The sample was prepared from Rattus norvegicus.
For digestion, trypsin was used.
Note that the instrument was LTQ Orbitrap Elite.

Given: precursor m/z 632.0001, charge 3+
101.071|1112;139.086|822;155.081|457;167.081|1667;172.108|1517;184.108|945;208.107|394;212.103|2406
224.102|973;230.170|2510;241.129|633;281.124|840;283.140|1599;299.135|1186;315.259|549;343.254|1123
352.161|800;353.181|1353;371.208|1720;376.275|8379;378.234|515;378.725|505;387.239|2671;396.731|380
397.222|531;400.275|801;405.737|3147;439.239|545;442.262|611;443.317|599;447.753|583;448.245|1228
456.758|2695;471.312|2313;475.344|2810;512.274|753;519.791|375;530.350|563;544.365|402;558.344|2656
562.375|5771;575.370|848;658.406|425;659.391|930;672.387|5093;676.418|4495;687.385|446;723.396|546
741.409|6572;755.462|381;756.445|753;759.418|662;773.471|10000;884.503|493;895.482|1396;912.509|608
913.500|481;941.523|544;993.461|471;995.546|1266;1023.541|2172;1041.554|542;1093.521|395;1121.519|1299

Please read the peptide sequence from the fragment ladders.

The precursor is at m/z 632.0001, its charge is 3+, and its neutral mass is 1892.978 Da.

Reading the y ions from the C-terminus, with water plus a proton (19.018) as the start:
y1 376.275: +357.257 = K(+229.16)
y2 475.344: +99.069 = V
y3 562.375: +87.031 = S
y4 676.418: +114.043 = N
y5 773.471: +97.053 = P
Intact peptide (MH+) less the final y ion: 1120.51 = a stretch of undetermined residues

Start at 1.007 (a proton) and follow the b series from the N-terminus:
b1 343.254: +342.247 = L/I with the terminal +229.16
b2 400.275: +57.021 = G
b3 471.312: +71.037 = A
b4 558.344: +87.032 = S
b5 672.387: +114.043 = N
b? 993.461: +321.074 = a stretch of undetermined residues
b? 1121.519: +128.058 = Q

Putting the steps together: (+229.16)-LGASN[321.074 Da]QPNSVK(+229.16). This is not a full sequence. L is written for L/I.

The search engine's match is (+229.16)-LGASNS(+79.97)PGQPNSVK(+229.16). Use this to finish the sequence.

The gap of 321.074 is S(+79.97)PG, calculated 321.073.
Total: 1892.976 Da calculated, 1892.978 Da from the precursor.

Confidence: 99%
Peak labels: 376.28 -> y1, 475.34 -> y2, 562.38 -> y3, 676.42 -> y4, 773.47 -> y5, 387.24 -> y5++, 343.25 -> b1, 400.28 -> b2, 471.31 -> b3, 558.34 -> b4, 672.39 -> b5, 993.46 -> b8, 1121.52 -> b9, 544.37 -> y3-H2O, 658.41 -> y4-H2O, 659.39 -> y4-NH3, 755.46 -> y5-H2O, 756.45 -> y5-NH3, 378.23 -> y5-H2O++, 378.73 -> y5-NH3++, 884.50 -> y6-NH3, 442.26 -> y6-H2O++, 941.52 -> y7-NH3, 519.79 -> y8-NH3++, 741.41 -> b6-H3PO4, 895.48 -> b8-H3PO4, 1023.54 -> b9-H3PO4, 315.26 -> a1, 443.32 -> a3, 530.35 -> a4, 1093.52 -> a9, 155.08 -> internal PG, 184.11 -> internal PN-CO, 212.10 -> internal PN, 281.12 -> internal PNS-H2O, 283.14 -> internal PGQ, 299.14 -> internal PNS, 101.07 -> immonium Q, 230.17 -> cleaved tag